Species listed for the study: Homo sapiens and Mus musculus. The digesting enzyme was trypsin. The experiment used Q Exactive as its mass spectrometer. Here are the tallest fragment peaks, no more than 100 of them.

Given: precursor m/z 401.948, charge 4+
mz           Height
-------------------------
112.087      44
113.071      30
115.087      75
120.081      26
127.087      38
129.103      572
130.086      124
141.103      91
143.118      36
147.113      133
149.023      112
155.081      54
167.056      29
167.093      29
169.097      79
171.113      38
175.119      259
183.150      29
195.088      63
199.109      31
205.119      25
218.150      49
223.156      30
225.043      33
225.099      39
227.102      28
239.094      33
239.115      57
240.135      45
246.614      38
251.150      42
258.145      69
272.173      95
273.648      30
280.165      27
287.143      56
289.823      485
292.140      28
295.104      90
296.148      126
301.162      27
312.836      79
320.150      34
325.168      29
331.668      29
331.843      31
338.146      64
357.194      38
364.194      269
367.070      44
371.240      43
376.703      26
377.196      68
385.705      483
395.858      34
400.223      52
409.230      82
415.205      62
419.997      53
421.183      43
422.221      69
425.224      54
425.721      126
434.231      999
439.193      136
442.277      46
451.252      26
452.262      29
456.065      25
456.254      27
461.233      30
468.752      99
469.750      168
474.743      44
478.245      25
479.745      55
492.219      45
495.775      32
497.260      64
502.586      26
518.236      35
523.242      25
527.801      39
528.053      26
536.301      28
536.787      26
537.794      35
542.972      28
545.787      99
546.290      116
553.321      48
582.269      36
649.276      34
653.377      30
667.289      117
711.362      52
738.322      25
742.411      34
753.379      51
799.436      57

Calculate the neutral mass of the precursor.
By the relation M = (m/z − 1.00728) × 4, M is 1603.763 Da.

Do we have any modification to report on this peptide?
No modification to report.

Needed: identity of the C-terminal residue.
R, arginine.

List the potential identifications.
AEHTPMAPGGSTHRR, 99%

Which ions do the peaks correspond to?
175.119 is y1 +R; 357.194 is y6^2; 385.705 is y7^2 +G; 434.231 is y8^2 +P; 289.823 is y8^3; 469.750 is y9^2 +A; 338.146 is b3 +AEH; 439.193 is b4 +T; 667.289 is b6 +PM; 738.322 is b7 +A; 451.252 is y3-17; 753.379 is y7-17; 376.703 is y7-18^2; 425.224 is y8-18^2; 425.721 is y8-17^2; 461.233 is y9-17^2; 421.183 is b4-18; 518.236 is b5-18; 649.276 is b6-18; 127.087 is internal-PG-28; 141.103 is internal-AP-28; 155.081 is internal-PG; 169.097 is internal-AP; 171.113 is internal-TP-28; 199.109 is internal-TP; 239.115 is internal-HT; 112.087 is imm. R-17